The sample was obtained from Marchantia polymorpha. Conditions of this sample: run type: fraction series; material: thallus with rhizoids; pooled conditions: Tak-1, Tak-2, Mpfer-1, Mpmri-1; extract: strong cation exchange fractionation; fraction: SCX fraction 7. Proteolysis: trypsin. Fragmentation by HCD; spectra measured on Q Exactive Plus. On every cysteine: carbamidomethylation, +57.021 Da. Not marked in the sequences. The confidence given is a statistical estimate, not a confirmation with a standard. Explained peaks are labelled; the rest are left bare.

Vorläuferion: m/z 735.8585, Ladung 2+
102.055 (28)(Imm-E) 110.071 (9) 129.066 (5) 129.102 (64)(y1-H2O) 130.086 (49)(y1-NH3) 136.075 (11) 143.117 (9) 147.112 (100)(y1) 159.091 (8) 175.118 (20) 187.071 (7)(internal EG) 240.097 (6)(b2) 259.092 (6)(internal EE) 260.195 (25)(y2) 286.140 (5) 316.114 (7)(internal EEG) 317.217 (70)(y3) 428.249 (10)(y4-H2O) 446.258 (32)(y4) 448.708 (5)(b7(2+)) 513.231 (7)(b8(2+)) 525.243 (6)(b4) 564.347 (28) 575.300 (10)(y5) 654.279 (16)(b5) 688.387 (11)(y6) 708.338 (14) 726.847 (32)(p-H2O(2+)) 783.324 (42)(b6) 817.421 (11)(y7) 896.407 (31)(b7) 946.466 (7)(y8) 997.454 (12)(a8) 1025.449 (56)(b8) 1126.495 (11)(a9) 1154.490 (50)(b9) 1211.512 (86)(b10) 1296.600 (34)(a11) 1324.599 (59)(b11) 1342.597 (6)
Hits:
* (-17.03)-QQREEELEEGLK (confident, 99%)
PTMs: cyclisation to pyroglutamate on the N-terminus | Mass error: +1.8 ppm | Taxon: Marchantia polymorpha | Order not shown by the fragments: Q1-Q2, R3-E4